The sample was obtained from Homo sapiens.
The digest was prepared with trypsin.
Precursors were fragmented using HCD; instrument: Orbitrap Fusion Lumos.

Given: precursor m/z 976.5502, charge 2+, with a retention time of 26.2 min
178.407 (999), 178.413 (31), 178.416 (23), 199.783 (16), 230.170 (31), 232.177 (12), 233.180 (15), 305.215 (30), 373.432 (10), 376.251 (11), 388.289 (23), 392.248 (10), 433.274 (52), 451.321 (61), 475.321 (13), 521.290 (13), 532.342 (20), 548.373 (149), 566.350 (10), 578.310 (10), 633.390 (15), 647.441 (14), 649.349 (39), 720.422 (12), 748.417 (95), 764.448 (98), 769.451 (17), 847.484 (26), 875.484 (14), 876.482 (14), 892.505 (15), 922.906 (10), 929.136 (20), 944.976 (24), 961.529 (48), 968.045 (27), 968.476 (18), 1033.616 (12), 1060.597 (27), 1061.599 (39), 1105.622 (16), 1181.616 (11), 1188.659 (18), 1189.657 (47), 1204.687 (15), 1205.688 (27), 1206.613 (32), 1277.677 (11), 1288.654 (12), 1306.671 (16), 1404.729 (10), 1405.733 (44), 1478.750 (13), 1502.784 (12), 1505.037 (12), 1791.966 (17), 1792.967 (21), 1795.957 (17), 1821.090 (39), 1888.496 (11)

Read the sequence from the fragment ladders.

For precursor m/z 976.5502 and charge 2+: neutral mass 1951.086 Da.

y series, read from the C-terminus, starting from water plus a proton (19.018):
y1 451.321: +432.303 = K(+304.21)
y2 566.350: +115.029 = D
y4 764.448: +198.098 = possibly P + T (order not shown)
y5 892.505: +128.057 = Q
y7 1105.622: +213.117 = possibly G + R, or N + V (order not shown)
y8 1204.687: +99.065 = V
Mass difference, last y ion to MH+: 747.41 = a stretch of undetermined residues

In the b series, reading runs from the N-terminus and begins at a proton (1.007):
b1 392.248: +391.241 = S with the terminal +304.21
b2 521.290: +129.042 = E
b3 578.310: +57.020 = G
b4 649.349: +71.039 = A
b5 748.417: +99.068 = V
b6 847.484: +99.067 = V
b7 961.529: +114.045 = N
b8 1060.597: +99.068 = V
b9 1188.659: +128.062 = Q

Sequence with mass gaps: [+304.2071]-SEGAVVNVQ[198.098 Da]DK[+304.2071].

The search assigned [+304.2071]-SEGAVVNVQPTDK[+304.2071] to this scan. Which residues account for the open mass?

198.098 Da is PT, whose residues add up to 198.100.
Calculated mass 1951.087 Da; observed 1951.086 Da.

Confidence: confident, 99%
Explained peaks: 305.22: tag ion, 392.25: b1, 451.32: y1, 521.29: b2, 566.35: y2, 578.31: b3, 649.35: b4, 720.42: a5, 748.42: b5, 764.45: y4, 847.48: b6, 875.48: y5-NH3, 876.48: y5-NH3 M+1, 892.51: y5, 961.53: b7, 968.05: prec-NH3++, 1060.60: b8, 1105.62: y7, 1188.66: b9, 1204.69: y8